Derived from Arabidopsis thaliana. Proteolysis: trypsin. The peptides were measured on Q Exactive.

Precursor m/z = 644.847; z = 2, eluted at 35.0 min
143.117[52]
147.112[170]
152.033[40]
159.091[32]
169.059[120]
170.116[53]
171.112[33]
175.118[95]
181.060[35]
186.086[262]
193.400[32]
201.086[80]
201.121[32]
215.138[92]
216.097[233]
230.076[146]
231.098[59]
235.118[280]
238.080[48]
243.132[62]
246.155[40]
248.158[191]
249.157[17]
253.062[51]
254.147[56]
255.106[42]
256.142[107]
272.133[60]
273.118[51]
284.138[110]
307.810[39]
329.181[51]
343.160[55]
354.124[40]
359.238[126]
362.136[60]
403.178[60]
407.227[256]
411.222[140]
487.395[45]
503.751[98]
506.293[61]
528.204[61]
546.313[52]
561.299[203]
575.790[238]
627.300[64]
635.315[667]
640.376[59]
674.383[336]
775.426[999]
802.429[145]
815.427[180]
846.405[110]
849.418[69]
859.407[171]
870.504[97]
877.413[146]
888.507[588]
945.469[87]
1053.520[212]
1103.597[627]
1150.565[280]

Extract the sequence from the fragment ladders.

For precursor m/z 644.847 and charge 2+: neutral mass 1287.679 Da.

y fragments, read from the C-terminus, starting with one water and one proton (19.018):
y1 175.118: +156.100 = R
y2 246.155: +71.037 = A
y3 359.238: +113.083 = L/I
y5 561.299: +202.061 = a gap that may be A + M, or C + V, or D + S (this step gives no order)
y6 674.383: +113.084 = L/I
y7 775.426: +101.043 = T
y8 888.507: +113.081 = L/I
y10 1103.597: +215.090 = a gap that may be N + T, or Q + S (this step gives no order)
Last y ion to MH+: 185.09 = a gap that may be A + N, or G + Q (this step gives no order)

b series, read from the N-terminus, beginning at a proton (1.007):
b2 186.086: +185.079 = a gap that may be A + N, or G + Q (this step gives no order)
b3 273.118: +87.032 = S
b? 815.427: +542.309 = a gap (residues unknown)

b 273.118 plus y 888.507 differs from the neutral mass plus two protons by 128.07 = Q
b 815.427 plus y 561.299 differs from the neutral mass plus two protons by 87.03 = S
b 815.427 plus y 359.238 differs from the neutral mass plus two protons by 115.03 = D

These singly charged ions give only part of the sequence: [185.079 Da]SQLTLSDLAR. L is written for L/I.

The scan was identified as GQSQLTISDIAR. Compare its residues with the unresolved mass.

- GQ: calculated 185.080, observed 185.079
Whole peptide: calculated 1287.678 Da, measured 1287.679.

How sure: very strong, 99%
Assignments: y_7 775.43; y_10 1103.60; y_8 888.51; y_6 674.38; b_2 186.09; QS internal 216.10; y_5 561.30; b_8 815.43; y_3 359.24; b_2-NH3 169.06; y_8-H2O 870.50; y_1 175.12; LT internal 215.14; b_3 273.12; y_6-NH3²⁺ 329.18; b_3-H2O 255.11; y_2 246.16; IS internal 201.12